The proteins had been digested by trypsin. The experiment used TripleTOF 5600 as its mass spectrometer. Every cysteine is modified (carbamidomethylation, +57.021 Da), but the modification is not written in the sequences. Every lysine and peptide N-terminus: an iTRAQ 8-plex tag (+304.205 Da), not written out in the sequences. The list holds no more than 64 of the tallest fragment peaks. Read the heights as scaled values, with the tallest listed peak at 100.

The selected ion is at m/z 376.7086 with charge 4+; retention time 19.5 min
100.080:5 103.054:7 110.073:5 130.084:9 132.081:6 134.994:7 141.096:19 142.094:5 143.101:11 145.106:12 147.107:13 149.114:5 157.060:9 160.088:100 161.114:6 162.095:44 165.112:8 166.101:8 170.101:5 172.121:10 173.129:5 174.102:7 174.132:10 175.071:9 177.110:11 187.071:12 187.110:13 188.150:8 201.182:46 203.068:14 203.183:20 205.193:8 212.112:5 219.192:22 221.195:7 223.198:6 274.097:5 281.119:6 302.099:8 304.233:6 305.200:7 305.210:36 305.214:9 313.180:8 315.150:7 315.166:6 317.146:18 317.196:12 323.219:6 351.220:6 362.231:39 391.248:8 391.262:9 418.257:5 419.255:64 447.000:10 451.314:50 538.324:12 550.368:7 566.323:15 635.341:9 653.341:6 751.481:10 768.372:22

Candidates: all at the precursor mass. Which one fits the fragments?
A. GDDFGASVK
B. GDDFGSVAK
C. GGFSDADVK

C fits best. For the b and y ions, the match counts are 2 for A, 2 for B and 5 for C.

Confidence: 0.99
Annotated peaks: internal DAD (302.099); cleaved tag (305.210); b1 (362.231); a2 (391.262); b2 (419.255); y1 (451.314); a3 (538.324); b3 (566.323); b4-H2O (635.341); b4 (653.341); b5 (768.372)